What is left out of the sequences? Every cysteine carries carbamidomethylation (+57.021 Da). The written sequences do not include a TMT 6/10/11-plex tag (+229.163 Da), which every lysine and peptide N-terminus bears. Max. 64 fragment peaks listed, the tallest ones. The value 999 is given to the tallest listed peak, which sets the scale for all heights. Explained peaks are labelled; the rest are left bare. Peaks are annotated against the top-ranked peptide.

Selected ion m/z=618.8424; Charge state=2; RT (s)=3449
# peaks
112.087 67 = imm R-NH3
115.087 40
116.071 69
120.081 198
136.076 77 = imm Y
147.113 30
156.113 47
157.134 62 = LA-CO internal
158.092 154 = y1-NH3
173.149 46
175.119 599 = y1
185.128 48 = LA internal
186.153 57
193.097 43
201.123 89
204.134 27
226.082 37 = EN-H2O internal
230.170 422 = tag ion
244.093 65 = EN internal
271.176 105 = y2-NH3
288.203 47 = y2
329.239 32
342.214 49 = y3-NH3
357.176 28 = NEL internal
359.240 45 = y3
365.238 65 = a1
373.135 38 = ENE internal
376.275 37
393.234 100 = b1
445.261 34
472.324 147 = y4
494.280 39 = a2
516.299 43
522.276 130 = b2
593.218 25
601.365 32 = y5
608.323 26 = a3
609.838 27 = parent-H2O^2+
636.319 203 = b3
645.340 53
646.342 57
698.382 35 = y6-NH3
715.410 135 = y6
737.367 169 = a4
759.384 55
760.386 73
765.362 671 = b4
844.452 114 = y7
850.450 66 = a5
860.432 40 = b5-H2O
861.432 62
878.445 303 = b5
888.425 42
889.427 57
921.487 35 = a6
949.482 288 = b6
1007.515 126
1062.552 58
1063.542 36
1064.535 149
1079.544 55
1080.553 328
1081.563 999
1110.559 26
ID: YENELALR
Reliability: almost certain, 99%
Modifications: only the fixed ones; Molecular formula: C52[13C]4H90N13[15N]O17; Calculated monoisotopic mass: 1235.6713 Da; Precursor error: -0.8 ppm; Explained intensity: 60%; Bond coverage: 7 of 7; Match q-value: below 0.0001; Neutral mass: 1235.670 Da

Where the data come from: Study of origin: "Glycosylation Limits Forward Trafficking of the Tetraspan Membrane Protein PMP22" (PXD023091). Sampled organism(s): Homo sapiens. Recorded for this sample: strain: HEK293; material: cell lysate; treatment: anti-myc co-immunoprecipitation (PMP22 bait); extract: anti-myc immunoprecipitate; method: TMT 6-plex, MudPIT LC-MS/MS. The protease here was trypsin. Fragmentation method: HCD.